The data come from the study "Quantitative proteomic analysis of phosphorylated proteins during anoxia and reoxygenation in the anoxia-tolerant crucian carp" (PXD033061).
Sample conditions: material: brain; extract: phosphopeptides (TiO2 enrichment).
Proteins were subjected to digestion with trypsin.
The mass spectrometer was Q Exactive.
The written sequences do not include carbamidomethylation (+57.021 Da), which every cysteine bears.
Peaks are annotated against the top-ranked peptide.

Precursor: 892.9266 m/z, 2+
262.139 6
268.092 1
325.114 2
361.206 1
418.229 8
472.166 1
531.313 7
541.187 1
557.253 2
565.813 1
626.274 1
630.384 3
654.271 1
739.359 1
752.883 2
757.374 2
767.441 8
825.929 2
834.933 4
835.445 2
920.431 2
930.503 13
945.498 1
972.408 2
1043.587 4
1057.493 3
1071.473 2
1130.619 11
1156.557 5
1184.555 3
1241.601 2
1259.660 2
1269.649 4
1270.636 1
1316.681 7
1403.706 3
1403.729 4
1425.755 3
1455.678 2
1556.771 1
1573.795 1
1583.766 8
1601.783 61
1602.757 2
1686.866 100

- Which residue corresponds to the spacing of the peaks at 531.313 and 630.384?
  A gap of 99.071 fits valine (V), residue mass 99.068.

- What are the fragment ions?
  y2 = 262.139 | y3 = 361.206 | y4 = 418.229 | y5 = 531.313 | y6 = 630.384 | y7 = 767.441 | y8 = 930.503 | y9 = 1043.587 | y10 = 1130.619 | y10++ = 565.813 | y11 = 1259.660 | y12 = 1316.681 | y13 = 1403.706 | y14++ = 752.883 | y15-H3PO4 = 1573.795 | b6-H3PO4 = 557.253 | b8-H3PO4 = 757.374 | b9-H3PO4 = 920.431 | b10-H3PO4 = 1057.493 | b11-H3PO4 = 1156.557 | b12-H3PO4 = 1269.649

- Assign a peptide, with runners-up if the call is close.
  LS[Phospho]TSGESLYHVLGVDK
Conf.: 95%

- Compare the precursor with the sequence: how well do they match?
  The calculated m/z is 892.9269, so the error is -0.4 ppm.

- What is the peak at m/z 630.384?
  Ion y6 is the peak at m/z 630.384: the last 6 residues (VLGVDK), charge 1+.

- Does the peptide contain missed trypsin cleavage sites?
  No missed cleavages.

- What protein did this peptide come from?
  DnaJ homolog subfamily C member 5 (LOC113080149, A0A6P6NGT0, Carassius auratus), residues 10 to 25 (other genes whose proteins hold it: 2).